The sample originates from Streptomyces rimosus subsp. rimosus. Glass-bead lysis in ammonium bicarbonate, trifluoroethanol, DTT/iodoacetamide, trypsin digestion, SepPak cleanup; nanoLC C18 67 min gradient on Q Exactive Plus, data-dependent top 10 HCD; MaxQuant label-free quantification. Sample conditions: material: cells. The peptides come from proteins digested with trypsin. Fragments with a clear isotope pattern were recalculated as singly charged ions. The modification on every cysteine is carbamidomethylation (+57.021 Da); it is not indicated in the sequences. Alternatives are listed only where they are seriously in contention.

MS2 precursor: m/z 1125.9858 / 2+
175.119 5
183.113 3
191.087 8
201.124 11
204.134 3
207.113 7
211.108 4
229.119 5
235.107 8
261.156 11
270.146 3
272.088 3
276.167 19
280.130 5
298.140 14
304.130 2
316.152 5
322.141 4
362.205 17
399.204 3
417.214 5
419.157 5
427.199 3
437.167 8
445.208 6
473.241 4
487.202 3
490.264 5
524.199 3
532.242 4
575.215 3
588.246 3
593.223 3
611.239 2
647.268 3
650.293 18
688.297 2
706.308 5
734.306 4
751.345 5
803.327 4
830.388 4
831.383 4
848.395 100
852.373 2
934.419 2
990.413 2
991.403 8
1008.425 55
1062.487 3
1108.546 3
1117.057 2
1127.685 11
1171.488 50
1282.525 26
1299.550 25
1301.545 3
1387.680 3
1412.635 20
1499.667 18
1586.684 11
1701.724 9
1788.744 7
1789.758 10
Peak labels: 204.134 (y2 +GK), 261.156 (y3 +G), 362.205 (y4 +T), 490.264 (y5 +Q), 650.293 (y6 +C), 751.345 (y7 +T), 848.395 (y8 +P), 1008.425 (y9 +C), 1171.488 (y10 +Y), 1299.550 (y11 +Q), 1412.635 (y12 +L), 1499.667 (y13 +S), 1586.684 (y14 +S), 1701.724 (y15 +D), 1788.744 (y16 +S), 229.119 (b2 +EV), 316.152 (b3 +S), 473.241 (y5-17), 830.388 (y8-18), 990.413 (y9-18), 991.403 (y9-17), 1282.525 (y11-17), 211.108 (b2-18), 298.140 (b3-18), 445.208 (b4-18), 532.242 (b5-18), 647.268 (b6-18), 734.306 (b7-18), 934.419 (b9-18), 201.124 (a2), 207.113 (int. SF-28), 235.107 (int. SF), 304.130 (int. SFS-18), 322.141 (int. SFS), 437.167 (int. SFSD), 487.202 (int. PTCQ), 588.246 (int. PTCQT), 1789.758 (y16+i)
Sequence: EVSFSDSSLQYCPTCQTGGK, 99%
Precursor mass error: +0.1 ppm; Matched intensity: 81%; Cleavages seen: 17 of 19; Precursor neutral mass: 2249.957 Da; Residues whose order the peaks leave open: E1-V2, G19-K20